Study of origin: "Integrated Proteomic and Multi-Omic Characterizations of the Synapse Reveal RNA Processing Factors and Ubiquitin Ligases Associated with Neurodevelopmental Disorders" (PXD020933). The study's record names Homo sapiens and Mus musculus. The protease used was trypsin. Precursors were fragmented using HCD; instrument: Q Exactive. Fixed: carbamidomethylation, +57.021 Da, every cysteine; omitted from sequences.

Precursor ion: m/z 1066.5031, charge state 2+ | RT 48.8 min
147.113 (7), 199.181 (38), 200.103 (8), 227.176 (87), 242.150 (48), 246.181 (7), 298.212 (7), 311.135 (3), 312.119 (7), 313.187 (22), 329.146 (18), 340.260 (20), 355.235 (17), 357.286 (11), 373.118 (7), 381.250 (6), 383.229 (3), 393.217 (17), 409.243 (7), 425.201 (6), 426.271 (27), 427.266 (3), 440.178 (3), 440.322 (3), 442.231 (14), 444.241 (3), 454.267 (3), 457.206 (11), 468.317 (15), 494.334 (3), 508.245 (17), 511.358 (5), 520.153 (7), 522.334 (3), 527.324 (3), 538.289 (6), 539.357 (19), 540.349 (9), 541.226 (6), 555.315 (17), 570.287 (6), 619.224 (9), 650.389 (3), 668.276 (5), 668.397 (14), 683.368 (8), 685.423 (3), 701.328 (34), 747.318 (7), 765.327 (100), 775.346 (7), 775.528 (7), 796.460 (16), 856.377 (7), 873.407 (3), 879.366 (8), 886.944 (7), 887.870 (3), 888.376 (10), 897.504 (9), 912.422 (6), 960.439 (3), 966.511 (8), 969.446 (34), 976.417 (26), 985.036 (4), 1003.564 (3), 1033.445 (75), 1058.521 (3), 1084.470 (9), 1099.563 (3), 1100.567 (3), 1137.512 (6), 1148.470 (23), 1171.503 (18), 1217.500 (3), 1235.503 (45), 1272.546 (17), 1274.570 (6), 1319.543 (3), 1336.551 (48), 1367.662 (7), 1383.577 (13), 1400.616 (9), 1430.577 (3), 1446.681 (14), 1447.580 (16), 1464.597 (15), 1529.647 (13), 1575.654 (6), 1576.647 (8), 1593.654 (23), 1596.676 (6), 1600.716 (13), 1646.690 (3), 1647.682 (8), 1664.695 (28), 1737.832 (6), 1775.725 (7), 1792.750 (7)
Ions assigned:
ion	m/z
y(1)	147.113
a(2)	199.181
int QA	200.103
b(2)	227.176
int IQ	242.150
y(2)	246.181
int QAE-H2O	311.135
int IQA	313.187
int QAE	329.146
b(3)	340.260
int LIQ	355.235
int PCD	373.118
y(3)	393.217
int LIQA	426.271
a(4)	440.322
int IQAE	442.231
int QAEQ	457.206
b(4)	468.317
y(4)	508.245
a(5)	511.358
int PCDM(ox)	520.153
b(5)-NH3	522.334
b(5)	539.357
int PCDM(ox)V	619.224
b(6)-H2O	650.389
y(5)	668.276
b(6)	668.397
y(6)-CH4SO	701.328
y(6)-H2O	747.318
y(6)	765.327
b(7)	796.460
y(7)	879.366
y(16)-H2O^2	887.870
b(8)	897.504
y(8)-CH4SO	912.422
y(9)-CH4SO	969.446
y(8)	976.417
y(9)	1033.445
y(10)-CH4SO	1084.470
b(10)	1099.563
b(10) 13C	1100.567
y(10)	1148.470
y(11)-CH4SO	1171.503
y(11)-H2O	1217.500
y(11)	1235.503
y(12)-CH4SO	1272.546
y(12)	1336.551
y(13)-CH4SO	1400.616
y(13)-NH3	1447.580
y(14)-CH4SO	1529.647
y(14)-H2O	1575.654
y(14)-H2O 13C	1576.647
y(14)	1593.654
y(15)-H2O	1646.690
y(15)	1664.695
y(16)-NH3	1775.725
y(16)	1792.750
Match: LLIQAEQTSDGPNPCDM(ox)VK (prob. 0.99)
PTMs: oxidation on M17; Molecular formula: C88H146N24O33S2; Calculated monoisotopic mass: 2130.9926 Da; Share of listed intensity explained: 79%; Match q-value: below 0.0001; Source protein: Voltage-dependent calcium channel subunit alpha-2/delta-1 (CACNA2D1, P54289); Position in protein: 1030-1048; Measured neutral mass: 2130.992 Da